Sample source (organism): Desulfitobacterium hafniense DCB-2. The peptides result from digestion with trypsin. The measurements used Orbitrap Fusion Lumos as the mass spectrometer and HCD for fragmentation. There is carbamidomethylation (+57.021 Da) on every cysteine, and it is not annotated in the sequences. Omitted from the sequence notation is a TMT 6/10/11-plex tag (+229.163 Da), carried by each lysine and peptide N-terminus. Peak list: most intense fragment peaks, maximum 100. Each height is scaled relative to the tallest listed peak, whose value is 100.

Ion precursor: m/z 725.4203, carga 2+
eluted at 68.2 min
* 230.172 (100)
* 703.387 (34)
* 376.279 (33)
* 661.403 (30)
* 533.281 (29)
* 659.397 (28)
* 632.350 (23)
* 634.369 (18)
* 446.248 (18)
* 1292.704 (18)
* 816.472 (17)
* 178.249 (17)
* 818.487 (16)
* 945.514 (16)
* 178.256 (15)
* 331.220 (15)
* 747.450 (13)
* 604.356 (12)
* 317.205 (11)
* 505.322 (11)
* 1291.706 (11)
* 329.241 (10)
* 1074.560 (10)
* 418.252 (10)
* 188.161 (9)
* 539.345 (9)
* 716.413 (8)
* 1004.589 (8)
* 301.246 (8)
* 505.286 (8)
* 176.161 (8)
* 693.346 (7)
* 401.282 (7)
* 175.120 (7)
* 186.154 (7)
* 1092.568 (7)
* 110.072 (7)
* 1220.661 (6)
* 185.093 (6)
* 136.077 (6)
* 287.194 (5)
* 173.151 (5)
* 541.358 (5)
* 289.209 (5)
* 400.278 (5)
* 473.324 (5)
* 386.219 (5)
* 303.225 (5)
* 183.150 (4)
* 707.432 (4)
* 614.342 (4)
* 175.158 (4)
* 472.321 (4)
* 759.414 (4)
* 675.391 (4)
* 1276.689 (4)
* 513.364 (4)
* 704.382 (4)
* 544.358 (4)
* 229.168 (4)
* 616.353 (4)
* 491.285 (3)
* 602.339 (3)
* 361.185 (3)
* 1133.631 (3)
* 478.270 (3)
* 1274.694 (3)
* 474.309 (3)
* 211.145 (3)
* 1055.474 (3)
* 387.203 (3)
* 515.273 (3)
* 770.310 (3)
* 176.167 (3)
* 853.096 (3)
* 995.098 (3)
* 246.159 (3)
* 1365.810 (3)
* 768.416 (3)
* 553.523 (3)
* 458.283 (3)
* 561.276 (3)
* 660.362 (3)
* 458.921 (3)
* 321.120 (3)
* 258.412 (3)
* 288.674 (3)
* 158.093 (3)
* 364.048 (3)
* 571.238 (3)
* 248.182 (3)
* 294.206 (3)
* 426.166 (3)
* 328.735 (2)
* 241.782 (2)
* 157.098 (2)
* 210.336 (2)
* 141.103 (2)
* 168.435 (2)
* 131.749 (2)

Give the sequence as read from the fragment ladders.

The precursor ion at m/z 725.4203 carries charge 2+, so its neutral mass is 1448.826 Da.

y ladder (C-terminus first), start = water + proton (19.018):
y1 376.279: +357.261 = K(+229.16)
y2 505.322: +129.043 = E
y3 634.369: +129.047 = E
y4 747.450: +113.081 = L/I
y5 818.487: +71.037 = A
y7 1004.589: +186.102 = tentatively S + V, order unknown
y8 1133.631: +129.042 = E
Gap from the last y ion to MH+: 316.20 = S with the terminal +229.16

b ladder as read from the N-terminus, with a proton (1.007) as the base:
b1 317.205: +316.198 = S with the terminal +229.16
b2 446.248: +129.043 = E
b3 533.281: +87.033 = S
b4 632.350: +99.069 = V
b5 703.387: +71.037 = A
b6 816.472: +113.085 = L/I
b7 945.514: +129.042 = E
b8 1074.560: +129.046 = E
Final b -> MH+ less water: 357.26 = K(+229.16)

Result: SESVAIEEK, 1448.813 Da (calculated). These steps cannot tell L from I.

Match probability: 99%
Explained peaks: 230.17: intact tag | 289.21: a(1) | 317.21: b(1) | 376.28: y(1) | 418.25: a(2) | 446.25: b(2) | 505.29: a(3) | 505.32: y(2) | 515.27: b(3)-H2O | 533.28: b(3) | 604.36: a(4) | 614.34: b(4)-H2O | 616.35: y(3)-H2O | 632.35: b(4) | 634.37: y(3) | 675.39: a(5) | 703.39: b(5) | 716.41: parent-H2O 2+ | 747.45: y(4) | 816.47: b(6) | 818.49: y(5) | 945.51: b(7) | 1004.59: y(7) | 1074.56: b(8) | 1133.63: y(8)